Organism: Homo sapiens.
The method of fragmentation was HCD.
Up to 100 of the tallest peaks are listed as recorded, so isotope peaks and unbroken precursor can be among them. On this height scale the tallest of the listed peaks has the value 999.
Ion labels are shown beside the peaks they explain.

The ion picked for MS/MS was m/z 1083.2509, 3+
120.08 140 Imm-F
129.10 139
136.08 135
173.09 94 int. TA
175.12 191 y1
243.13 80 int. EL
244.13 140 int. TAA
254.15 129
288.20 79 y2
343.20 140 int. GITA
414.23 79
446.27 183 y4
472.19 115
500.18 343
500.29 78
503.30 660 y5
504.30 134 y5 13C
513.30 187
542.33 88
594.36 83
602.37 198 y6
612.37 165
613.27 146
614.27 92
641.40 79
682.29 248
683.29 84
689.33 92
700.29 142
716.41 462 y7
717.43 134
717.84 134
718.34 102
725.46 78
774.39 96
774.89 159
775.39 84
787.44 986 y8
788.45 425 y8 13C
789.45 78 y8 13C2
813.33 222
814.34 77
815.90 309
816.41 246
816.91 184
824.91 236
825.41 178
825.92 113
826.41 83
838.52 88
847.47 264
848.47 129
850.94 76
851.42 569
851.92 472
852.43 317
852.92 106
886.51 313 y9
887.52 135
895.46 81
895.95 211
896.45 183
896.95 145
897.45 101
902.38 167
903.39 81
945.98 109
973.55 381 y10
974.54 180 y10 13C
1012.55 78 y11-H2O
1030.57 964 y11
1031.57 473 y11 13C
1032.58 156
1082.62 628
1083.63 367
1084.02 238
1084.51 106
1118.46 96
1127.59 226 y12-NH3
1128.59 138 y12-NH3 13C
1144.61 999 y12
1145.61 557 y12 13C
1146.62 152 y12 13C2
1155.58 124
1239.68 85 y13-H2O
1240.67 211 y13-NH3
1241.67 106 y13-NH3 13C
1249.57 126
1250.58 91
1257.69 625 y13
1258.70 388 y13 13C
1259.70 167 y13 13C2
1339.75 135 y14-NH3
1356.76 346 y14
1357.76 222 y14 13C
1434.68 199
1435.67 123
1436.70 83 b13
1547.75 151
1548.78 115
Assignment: [Acetyl]-GELC[Carbamidomethyl]LSMASFLKGITAAVVINGSVANVGGTLR
Match confidence: strong
Alternative assignments: GELC[Carbamidomethyl]LSMASFLK[Acetyl]GITAAVVINGSVANVGGTLR [very weak]
Chemical formula: C141H239N39O44S2; Calculated monoisotopic mass: 3246.7105 Da; Explained intensity: 50%; Taxon: Homo sapiens; Neutral mass: 3246.731 Da